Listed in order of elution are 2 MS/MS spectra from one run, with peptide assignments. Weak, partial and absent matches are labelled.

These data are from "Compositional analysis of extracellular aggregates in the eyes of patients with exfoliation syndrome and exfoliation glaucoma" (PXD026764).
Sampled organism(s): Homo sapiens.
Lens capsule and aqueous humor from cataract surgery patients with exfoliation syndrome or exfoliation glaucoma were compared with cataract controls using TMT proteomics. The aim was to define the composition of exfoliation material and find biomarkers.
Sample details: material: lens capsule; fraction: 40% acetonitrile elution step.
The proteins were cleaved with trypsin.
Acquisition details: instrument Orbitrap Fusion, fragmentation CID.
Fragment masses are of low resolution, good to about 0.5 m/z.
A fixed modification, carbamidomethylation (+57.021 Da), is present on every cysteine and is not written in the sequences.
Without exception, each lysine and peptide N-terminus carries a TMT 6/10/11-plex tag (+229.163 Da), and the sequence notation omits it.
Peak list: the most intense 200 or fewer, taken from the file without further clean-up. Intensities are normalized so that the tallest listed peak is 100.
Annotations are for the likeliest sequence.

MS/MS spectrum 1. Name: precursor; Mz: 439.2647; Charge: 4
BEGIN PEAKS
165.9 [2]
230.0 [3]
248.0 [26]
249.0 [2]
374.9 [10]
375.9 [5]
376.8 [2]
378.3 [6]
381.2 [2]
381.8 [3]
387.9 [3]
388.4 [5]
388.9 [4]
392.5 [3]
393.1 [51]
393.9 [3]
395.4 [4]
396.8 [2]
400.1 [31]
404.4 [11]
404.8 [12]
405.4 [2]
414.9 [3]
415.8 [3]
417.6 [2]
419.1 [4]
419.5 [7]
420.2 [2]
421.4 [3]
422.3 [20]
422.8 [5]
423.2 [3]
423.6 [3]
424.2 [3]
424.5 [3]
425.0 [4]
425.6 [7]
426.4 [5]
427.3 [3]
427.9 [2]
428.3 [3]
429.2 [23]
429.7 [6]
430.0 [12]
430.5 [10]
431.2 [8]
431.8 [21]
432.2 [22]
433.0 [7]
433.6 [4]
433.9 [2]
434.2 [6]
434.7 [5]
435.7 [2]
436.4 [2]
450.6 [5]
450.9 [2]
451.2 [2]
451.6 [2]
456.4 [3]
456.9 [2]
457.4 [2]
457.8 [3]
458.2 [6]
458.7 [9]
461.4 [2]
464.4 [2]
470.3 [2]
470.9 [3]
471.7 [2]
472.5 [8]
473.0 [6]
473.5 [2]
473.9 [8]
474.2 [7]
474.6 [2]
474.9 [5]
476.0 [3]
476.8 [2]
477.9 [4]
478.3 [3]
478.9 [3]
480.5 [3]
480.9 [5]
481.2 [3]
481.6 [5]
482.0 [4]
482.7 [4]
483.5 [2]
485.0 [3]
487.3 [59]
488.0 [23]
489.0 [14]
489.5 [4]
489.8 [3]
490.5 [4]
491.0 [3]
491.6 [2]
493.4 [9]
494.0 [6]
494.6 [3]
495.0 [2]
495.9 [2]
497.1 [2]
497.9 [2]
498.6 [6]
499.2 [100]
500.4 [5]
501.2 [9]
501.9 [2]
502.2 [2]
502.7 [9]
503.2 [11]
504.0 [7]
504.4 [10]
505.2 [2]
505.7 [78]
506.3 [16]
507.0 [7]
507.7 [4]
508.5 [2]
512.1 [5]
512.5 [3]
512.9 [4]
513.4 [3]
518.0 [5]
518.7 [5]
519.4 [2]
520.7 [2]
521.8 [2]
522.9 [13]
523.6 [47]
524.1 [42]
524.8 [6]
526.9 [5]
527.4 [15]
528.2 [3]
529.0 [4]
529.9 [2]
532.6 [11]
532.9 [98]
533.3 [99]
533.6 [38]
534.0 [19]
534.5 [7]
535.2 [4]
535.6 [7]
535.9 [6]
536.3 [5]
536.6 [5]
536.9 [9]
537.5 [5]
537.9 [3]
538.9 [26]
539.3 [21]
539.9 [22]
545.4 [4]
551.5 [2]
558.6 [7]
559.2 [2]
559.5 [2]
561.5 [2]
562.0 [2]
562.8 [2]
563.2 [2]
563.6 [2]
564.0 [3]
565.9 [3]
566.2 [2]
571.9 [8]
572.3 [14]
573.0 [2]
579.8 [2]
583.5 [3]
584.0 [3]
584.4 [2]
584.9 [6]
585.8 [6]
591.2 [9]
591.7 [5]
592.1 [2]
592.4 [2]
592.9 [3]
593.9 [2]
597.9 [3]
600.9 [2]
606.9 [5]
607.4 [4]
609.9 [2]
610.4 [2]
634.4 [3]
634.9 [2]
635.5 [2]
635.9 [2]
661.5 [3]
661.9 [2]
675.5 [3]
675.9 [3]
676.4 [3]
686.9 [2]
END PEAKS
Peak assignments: -
Peptide call: unassigned

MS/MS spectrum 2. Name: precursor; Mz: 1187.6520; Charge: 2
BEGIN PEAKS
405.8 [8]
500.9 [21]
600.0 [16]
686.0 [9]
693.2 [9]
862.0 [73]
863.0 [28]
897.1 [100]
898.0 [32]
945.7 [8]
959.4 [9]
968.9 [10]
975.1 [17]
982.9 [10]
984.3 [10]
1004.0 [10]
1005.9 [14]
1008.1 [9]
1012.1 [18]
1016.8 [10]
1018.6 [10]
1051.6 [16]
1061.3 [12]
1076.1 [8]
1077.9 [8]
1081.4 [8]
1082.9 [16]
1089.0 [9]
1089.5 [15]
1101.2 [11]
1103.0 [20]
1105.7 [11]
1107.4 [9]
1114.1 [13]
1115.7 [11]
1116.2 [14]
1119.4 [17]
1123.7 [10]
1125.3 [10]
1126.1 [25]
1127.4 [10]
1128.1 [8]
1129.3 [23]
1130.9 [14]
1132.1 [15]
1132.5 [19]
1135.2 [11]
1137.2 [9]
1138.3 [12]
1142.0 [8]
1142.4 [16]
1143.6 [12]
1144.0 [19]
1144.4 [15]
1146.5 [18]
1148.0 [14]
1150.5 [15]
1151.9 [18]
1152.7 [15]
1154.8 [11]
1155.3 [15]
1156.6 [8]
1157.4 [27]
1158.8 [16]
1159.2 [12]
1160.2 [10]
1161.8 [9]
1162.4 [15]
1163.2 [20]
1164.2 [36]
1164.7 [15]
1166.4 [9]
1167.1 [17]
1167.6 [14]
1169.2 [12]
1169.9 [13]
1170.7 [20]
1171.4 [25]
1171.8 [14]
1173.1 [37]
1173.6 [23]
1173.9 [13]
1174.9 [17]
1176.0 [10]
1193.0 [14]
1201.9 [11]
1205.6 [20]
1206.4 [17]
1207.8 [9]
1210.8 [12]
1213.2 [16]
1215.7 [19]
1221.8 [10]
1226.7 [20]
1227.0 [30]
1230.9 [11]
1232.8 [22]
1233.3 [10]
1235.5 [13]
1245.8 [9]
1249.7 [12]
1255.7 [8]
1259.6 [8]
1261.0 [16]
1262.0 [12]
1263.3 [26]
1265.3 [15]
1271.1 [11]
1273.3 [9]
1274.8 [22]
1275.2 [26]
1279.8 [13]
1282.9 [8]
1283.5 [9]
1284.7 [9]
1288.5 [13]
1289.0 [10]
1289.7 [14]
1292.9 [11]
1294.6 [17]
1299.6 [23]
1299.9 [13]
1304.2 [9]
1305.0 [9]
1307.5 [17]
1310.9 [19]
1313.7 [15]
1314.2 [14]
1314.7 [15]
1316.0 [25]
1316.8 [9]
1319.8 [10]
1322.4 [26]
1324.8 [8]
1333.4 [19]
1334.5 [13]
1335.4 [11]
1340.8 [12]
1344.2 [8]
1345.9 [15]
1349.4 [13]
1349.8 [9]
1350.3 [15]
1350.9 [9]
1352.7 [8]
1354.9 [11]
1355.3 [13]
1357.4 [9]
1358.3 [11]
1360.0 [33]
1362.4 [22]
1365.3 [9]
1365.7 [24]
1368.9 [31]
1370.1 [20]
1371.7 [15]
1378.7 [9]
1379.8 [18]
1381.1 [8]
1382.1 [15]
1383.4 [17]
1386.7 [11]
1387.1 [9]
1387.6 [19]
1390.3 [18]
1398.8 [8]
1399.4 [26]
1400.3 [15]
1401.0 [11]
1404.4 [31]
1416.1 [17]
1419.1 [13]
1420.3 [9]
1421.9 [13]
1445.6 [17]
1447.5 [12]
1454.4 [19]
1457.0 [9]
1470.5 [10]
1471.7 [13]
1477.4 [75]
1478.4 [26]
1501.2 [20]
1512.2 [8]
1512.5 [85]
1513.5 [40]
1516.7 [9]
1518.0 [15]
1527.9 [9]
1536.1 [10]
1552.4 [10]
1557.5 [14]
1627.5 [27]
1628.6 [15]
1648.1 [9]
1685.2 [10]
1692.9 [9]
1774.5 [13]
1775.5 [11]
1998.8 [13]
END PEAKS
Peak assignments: -
Peptide call: unknown